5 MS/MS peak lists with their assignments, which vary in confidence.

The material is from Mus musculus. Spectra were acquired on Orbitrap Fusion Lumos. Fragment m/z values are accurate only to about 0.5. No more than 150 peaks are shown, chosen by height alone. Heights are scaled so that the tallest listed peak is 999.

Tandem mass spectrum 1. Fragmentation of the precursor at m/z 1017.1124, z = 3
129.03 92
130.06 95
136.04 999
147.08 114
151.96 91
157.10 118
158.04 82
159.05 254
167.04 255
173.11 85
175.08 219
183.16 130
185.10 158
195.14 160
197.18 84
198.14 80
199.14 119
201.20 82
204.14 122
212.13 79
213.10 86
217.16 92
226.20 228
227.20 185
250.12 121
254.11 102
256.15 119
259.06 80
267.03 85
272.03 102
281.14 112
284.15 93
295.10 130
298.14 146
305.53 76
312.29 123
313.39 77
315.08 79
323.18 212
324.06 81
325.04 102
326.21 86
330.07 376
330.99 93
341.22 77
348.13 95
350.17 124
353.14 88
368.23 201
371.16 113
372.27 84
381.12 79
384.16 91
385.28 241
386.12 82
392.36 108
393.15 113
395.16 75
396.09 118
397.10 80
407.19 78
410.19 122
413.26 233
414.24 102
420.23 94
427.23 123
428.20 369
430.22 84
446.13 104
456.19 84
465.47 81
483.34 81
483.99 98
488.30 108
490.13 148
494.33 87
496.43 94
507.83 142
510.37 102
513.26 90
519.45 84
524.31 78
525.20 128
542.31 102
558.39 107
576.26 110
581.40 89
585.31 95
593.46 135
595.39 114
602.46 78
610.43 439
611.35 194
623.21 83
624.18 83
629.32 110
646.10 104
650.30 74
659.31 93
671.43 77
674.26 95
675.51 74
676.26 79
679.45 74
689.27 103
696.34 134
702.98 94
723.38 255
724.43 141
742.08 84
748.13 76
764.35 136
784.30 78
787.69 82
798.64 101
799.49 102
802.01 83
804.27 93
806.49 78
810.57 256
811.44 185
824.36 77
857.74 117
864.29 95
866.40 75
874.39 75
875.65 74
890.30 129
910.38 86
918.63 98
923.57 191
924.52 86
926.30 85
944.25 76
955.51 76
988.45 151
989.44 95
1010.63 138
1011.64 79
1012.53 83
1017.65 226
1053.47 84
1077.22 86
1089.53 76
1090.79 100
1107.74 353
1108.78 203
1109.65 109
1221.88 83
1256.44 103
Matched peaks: {"175.08": "y1 +R", "385.28": "y3 +PL", "513.26": "y4 +Q", "610.43": "y5 +P", "810.57": "y7 +SL", "923.57": "y8 +L", "1010.63": "y9 +S", "1107.74": "y10 +P", "315.08": "b2 +WQ", "430.22": "b3 +D", "988.45": "b9", "157.10": "y1-H2O", "368.23": "y3-NH3", "298.14": "b2-NH3", "386.12": "y3+i", "611.35": "y5+i", "924.52": "y8+i", "989.44": "b9+i", "1011.64": "y9+i", "1108.78": "y10+i"}
Rank 1: WQDPSADGMPS(+79.97)PQPS(+79.97)SNPSLSLPQPLR
Match probability: 0.35
Runners-up: WQDPSADGMPS(+79.97)PQPSS(+79.97)NPSLSLPQPLR (prob. 0.30); WQDPSADGMPSPQPS(+79.97)S(+79.97)NPSLSLPQPLR (prob. 0.30)
The doubt is over which residue is modified.
From protein: Nesprin-1 (Syne1, Q6ZWR6)
Protein's organism: Mus musculus
Precursor neutral mass: 3048.315 Da

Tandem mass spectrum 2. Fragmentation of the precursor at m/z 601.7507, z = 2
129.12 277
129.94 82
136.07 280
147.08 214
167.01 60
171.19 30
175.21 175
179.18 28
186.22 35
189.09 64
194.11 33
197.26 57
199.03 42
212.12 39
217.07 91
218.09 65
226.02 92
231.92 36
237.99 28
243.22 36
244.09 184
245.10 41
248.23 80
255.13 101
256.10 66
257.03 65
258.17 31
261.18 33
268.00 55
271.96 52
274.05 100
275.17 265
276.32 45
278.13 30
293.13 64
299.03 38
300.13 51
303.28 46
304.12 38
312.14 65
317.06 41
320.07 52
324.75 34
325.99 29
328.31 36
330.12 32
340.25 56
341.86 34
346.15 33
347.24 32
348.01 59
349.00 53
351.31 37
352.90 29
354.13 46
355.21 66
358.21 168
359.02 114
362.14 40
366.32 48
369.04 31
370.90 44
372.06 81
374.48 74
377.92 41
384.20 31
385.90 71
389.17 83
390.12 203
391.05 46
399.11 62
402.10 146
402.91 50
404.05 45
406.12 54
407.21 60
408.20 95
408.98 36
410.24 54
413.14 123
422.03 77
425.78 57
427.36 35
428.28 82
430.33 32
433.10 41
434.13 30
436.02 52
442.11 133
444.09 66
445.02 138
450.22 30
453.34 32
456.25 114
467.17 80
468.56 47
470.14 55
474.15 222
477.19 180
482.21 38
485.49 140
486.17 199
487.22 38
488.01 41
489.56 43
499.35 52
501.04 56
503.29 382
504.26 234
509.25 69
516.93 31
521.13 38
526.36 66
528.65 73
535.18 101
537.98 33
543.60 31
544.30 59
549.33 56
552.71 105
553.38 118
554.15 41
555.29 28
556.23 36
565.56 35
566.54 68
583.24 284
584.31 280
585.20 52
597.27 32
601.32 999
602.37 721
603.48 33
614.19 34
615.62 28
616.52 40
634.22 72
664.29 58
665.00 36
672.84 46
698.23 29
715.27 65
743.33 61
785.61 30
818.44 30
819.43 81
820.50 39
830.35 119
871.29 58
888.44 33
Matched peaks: {"147.08": "y1 +K", "275.17": "y2 +K", "390.12": "y3 +D", "634.22": "y5 +ED", "819.43": "y7 +GK", "217.07": "b2 +SE", "384.20": "b3 +S(+79.97)", "698.23": "b6 +GKE", "129.12": "y1-H2O", "888.44": "y8-H3PO4", "199.03": "b2-H2O", "715.27": "b7-H3PO4", "358.21": "b7-H3PO4^2", "830.35": "b8-H3PO4", "189.09": "a2", "391.05": "y3+i", "820.50": "y7+i"}
Rank 1: SES(+79.97)GKEDDKK
Match probability: 0.95
PTMs: phosphorylation on S3
From protein: Translocation protein SEC62 (Sec62, Q8BU14)
Protein's organism: Mus musculus
Precursor neutral mass: 1201.487 Da

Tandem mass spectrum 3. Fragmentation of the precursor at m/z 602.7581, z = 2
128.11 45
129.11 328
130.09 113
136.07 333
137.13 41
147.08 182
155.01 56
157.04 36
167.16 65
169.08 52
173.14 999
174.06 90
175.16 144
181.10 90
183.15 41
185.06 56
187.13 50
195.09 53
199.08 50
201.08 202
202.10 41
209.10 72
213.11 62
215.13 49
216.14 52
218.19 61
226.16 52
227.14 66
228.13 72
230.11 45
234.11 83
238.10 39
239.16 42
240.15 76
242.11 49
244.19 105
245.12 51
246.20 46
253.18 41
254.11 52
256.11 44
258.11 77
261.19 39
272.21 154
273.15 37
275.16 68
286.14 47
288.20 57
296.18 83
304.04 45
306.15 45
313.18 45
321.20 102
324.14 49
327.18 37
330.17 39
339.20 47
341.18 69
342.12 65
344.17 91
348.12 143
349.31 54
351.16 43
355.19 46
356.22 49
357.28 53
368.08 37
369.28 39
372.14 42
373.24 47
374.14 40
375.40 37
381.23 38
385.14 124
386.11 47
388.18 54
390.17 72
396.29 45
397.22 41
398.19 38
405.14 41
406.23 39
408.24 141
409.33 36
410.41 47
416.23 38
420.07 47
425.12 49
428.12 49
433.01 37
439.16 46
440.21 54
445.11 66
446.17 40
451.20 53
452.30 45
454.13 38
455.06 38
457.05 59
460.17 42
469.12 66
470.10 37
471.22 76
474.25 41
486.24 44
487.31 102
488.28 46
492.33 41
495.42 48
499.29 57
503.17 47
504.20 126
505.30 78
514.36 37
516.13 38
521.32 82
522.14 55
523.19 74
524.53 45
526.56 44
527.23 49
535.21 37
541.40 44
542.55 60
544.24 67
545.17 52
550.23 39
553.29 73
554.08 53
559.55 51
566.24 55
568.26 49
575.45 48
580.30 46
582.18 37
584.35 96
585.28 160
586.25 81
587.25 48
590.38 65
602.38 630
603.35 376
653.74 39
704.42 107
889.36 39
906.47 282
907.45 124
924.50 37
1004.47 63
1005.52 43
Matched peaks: {"147.08": "y1 +K", "234.11": "y2 +S", "321.20": "y3 +S", "408.24": "y4 +S", "521.32": "y5 +L", "1004.47": "y9", "201.08": "b2 +TV", "288.20": "b3 +S", "129.11": "y1-H2O", "504.20": "y5-NH3", "590.38": "y6-H3PO4", "704.42": "y7-H3PO4", "906.47": "y9-H3PO4", "183.15": "b2-H2O", "385.14": "b4-H2O", "173.14": "a2", "409.33": "y4+i", "907.45": "y9-H3PO4+i"}
Rank 1: TVSDNS(+79.97)LSSSK
Match probability: 0.85
Runners-up: TVS(+79.97)DNSLSSSK (prob. 0.10); TVSDNSLS(+79.97)SSK (prob. 0.05)
The doubt is over which residue is modified.
PTMs: phosphorylation on S6
From protein: Formin-binding protein 1 (Fnbp1, Q80TY0)
Protein's organism: Mus musculus
Precursor neutral mass: 1203.502 Da

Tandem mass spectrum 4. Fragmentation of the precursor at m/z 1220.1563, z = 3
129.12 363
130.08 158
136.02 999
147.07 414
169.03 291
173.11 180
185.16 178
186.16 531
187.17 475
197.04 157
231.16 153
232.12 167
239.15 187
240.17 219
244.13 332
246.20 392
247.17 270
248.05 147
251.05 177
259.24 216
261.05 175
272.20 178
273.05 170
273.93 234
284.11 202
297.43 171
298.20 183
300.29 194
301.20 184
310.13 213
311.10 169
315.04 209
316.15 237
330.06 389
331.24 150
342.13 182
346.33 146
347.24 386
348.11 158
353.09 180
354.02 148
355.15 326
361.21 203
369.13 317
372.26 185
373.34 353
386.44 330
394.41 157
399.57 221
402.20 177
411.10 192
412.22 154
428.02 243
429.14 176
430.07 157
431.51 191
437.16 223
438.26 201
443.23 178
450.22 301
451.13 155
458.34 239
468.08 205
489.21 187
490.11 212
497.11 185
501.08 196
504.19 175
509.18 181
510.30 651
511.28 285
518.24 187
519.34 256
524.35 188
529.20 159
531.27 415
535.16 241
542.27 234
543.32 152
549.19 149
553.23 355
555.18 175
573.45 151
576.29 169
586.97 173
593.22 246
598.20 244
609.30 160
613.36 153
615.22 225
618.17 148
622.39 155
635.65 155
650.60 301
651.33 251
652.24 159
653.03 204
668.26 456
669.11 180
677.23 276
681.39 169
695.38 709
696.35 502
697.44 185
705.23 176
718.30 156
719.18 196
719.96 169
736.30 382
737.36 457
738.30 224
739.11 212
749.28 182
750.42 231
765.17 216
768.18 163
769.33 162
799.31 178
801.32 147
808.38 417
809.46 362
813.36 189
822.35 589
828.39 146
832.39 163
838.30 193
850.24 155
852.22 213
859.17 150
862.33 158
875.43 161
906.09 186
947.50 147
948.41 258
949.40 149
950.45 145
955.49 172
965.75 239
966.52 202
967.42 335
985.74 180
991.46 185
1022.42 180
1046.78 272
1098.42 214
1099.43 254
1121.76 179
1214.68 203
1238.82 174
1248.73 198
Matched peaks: none made
Rank 1: unidentified
Precursor neutral mass: 3657.447 Da

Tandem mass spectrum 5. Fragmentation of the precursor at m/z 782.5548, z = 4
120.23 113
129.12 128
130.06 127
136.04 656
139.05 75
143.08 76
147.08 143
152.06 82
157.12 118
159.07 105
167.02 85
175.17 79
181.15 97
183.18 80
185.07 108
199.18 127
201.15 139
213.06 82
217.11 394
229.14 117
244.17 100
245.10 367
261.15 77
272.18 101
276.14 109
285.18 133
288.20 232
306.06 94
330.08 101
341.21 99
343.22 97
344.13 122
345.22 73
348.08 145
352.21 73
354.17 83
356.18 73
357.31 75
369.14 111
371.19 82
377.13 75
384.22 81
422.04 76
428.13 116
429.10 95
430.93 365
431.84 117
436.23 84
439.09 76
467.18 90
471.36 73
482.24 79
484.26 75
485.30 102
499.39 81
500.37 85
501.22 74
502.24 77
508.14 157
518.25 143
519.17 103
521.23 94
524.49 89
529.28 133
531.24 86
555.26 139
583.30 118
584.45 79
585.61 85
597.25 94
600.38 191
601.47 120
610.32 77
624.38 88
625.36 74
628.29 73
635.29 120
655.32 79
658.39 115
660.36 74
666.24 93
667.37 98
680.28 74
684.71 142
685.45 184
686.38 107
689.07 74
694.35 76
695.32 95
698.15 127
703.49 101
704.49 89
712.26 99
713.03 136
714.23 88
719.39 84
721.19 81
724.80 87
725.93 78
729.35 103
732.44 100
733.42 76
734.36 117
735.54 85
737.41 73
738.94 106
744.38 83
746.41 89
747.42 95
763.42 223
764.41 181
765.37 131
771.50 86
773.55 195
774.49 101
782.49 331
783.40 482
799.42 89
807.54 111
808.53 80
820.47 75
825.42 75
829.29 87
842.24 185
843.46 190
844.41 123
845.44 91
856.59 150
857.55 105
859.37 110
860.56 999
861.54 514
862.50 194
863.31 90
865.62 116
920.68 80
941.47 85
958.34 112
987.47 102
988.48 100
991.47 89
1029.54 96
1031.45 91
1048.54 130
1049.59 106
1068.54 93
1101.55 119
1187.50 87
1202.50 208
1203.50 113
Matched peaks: {"147.08": "y1 +K", "343.22": "y3 +PV", "499.39": "y4 +R", "600.38": "y5 +T", "763.42": "y6 +Y", "860.56": "y7 +P", "430.93": "y7^2", "1048.54": "y9 +GM", "245.10": "b2 +DE", "344.13": "b3 +V", "628.29": "b5 +FH", "729.35": "b6 +T", "1202.50": "b10", "129.12": "y1-H2O", "229.14": "y2-NH3", "482.24": "y4-NH3", "746.41": "y6-NH3", "843.46": "y7-NH3", "217.11": "a2", "991.47": "y8 or b17-H3PO4^2", "136.04": "imm(Y)", "861.54": "y7+i", "1049.59": "y9+i", "1203.50": "b10+i"}
Rank 1: DEVFHTDQDDPS(+79.97)SS(+79.97)DDEGMPYTRPVK
Match probability: 0.45
Runners-up: DEVFHTDQDDPSS(+79.97)S(+79.97)DDEGMPYTRPVK (prob. 0.30); DEVFHTDQDDPS(+79.97)S(+79.97)SDDEGMPYTRPVK (prob. 0.20)
The doubt is over which residue is modified.
From protein: WD repeat-containing protein 44 (Wdr44, Q6NVE8)
Protein's organism: Mus musculus
Precursor neutral mass: 3126.190 Da